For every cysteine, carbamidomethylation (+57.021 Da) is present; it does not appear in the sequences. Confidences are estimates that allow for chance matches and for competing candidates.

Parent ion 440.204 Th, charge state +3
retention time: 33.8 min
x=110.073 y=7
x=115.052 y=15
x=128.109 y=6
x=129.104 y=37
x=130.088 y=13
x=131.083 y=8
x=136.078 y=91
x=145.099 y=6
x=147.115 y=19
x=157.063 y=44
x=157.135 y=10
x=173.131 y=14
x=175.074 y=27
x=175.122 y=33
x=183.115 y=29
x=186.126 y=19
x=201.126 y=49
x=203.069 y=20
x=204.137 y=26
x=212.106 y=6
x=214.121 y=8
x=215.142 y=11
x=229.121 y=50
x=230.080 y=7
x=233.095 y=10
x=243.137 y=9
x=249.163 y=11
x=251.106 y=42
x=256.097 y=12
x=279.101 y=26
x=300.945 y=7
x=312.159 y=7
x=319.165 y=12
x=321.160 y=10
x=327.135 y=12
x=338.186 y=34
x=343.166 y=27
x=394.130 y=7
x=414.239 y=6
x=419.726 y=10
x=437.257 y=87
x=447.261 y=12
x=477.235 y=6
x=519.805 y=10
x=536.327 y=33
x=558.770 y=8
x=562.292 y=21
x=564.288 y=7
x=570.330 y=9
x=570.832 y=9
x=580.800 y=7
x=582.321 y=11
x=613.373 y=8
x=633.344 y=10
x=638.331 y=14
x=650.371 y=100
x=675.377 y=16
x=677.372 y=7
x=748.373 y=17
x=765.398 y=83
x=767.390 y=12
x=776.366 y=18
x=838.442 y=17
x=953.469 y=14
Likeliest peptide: SDYDYLDKDGK
Confidence: very high, 99%
Chemical formula: C57H83N13O23; Share of listed intensity explained: 28%; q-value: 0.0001; Measured neutral mass: 1317.590 Da
Peak annotations:
immonium Y	136.078
y1-H2O	129.104
a2	175.074
y2	204.137
y5	562.292
b2	203.069
y2-H2O	186.126
y1	147.115
y7	838.442
y6	675.377
y8	953.469
y1-NH3	130.088
y3	319.165
y4	447.261
y7++	419.726
y9++	558.770
internal-DYD	394.130
y8++	477.235
Likely co-fragmented peptide: LDNVVYR/2 at m/z 439.74, with y1 175.122, b2 229.121, y2 338.186, b3 343.166, y3 437.257, y4 536.327, y5 650.371, y6 765.398

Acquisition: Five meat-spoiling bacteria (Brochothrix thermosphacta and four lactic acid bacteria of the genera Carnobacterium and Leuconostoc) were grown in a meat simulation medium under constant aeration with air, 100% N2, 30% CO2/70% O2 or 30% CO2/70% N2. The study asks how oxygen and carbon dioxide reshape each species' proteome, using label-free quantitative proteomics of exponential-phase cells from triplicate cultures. Sample conditions: material: bacterial cells; medium: meat simulation medium; time: exponential growth phase. Protein digestion was performed with trypsin. Instrument: Q Exactive HF-X; fragmentation: HCD.